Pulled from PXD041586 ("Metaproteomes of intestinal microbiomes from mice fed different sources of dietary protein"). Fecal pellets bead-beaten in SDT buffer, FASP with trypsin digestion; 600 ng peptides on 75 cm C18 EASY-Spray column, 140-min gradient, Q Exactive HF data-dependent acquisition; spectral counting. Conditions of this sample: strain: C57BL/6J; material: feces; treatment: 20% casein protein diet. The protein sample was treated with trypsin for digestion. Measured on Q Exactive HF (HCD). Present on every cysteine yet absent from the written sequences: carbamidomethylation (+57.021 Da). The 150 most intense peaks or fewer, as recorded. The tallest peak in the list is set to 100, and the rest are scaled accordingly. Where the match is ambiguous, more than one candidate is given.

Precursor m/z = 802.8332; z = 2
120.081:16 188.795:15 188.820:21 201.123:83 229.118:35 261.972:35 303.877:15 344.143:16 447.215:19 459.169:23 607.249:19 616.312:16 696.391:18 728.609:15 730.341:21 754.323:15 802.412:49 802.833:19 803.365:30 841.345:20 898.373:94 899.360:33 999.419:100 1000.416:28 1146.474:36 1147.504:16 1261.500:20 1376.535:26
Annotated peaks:
immonium F: 120.081
a_2: 201.123
b_2: 229.118
b_3: 344.143
y_4: 447.215
b_4: 459.169
y_5: 607.249
y_6: 754.323
y_7: 841.345
y_8: 898.373
y_9: 999.419
y_9 M+1: 1000.416
y_10: 1146.474
y_11: 1261.500
y_12: 1376.535
First choice: DLDDFTGSFCDQGK
Match probability: 99%
Precursor mass error: +3.6 ppm; Matched intensity: 65%; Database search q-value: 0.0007; Protein: Acidic mammalian chitinase (Chia, Q91XA9); Precursor neutral mass: 1603.652 Da; Cleavage: one end was not made by the enzyme